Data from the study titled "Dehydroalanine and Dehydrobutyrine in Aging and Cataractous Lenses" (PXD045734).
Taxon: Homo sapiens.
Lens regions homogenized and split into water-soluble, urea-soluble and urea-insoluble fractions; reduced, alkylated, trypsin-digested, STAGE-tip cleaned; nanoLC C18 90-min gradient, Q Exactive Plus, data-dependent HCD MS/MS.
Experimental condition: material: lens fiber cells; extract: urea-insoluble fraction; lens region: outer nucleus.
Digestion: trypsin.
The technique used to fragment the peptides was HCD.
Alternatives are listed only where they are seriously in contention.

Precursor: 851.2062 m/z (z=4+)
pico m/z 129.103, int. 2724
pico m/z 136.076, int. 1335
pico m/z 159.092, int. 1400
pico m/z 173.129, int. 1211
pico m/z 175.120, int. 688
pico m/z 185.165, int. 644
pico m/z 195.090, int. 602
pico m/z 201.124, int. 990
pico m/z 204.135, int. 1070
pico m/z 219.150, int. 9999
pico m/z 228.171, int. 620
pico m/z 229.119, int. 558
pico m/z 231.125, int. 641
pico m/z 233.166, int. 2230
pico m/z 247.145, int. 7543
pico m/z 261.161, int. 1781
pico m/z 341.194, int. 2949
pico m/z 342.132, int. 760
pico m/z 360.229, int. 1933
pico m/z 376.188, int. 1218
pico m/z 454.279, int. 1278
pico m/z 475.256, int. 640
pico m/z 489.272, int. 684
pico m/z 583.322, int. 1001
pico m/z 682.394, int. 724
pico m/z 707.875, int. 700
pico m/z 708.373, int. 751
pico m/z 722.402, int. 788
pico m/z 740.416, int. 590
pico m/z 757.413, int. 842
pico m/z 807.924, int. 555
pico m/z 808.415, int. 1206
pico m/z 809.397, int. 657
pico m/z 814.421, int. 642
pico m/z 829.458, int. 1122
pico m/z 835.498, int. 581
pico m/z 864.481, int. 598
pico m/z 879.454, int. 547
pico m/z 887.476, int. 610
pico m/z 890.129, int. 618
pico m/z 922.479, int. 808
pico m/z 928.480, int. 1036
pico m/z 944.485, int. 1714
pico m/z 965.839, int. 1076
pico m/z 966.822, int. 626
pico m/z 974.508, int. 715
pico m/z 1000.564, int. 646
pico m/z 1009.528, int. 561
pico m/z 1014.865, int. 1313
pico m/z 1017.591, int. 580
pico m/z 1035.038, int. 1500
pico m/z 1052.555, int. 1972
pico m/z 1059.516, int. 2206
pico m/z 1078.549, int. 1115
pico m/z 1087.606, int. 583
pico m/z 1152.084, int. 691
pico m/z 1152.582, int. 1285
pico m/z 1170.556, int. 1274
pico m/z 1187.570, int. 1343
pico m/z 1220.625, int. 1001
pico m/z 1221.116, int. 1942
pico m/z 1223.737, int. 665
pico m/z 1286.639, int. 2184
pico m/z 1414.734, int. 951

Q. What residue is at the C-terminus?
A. Lysine, K.

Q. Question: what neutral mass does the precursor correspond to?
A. It is 3400.796 Da, since (m/z − 1.00728) × 4 gives that value.

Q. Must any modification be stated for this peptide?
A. Negative.

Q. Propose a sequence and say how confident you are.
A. FVIFLDVKHFSPEDLTVKVQDDFVEIHGK 99%

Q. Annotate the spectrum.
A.
a2	219.15
b2	247.15
y3	341.19
y1-H2O	129.10
internal IF-CO	233.17
y9	1059.52
y11	1286.64
y27 3+	1052.56
y21 2+ iso1	1221.12
b3	360.23
internal IF	261.16
y8	944.49
y18 2+	1035.04
y10	1187.57
y26 3+	1014.87
y20 2+ iso1	1152.58
y4	454.28
y10-NH3	1170.56
internal FLD	376.19
internal TV-CO	173.13
y7	829.46
y19 2+	1078.55
y25 3+	965.84
y2	204.14
y5	583.32
y21 2+	1220.63
internal TV	201.12
y12	1414.73
y13 2+	757.41
internal PED	342.13
y12 2+ iso1	708.37
y6	682.39
y12 2+	707.88
y20 2+	1152.08
internal IFLD	489.27
internal FLDV	475.26
internal VK	228.17
internal HG	195.09
y15 2+	864.48
internal LD	229.12
y14 2+	807.92

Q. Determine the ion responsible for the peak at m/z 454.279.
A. m/z 454.279 corresponds to y4, i.e. the last 4 residues (IHGK), charge 1+.

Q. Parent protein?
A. Alpha-crystallin A chain (CRYAA, P02489), residues 71 to 99.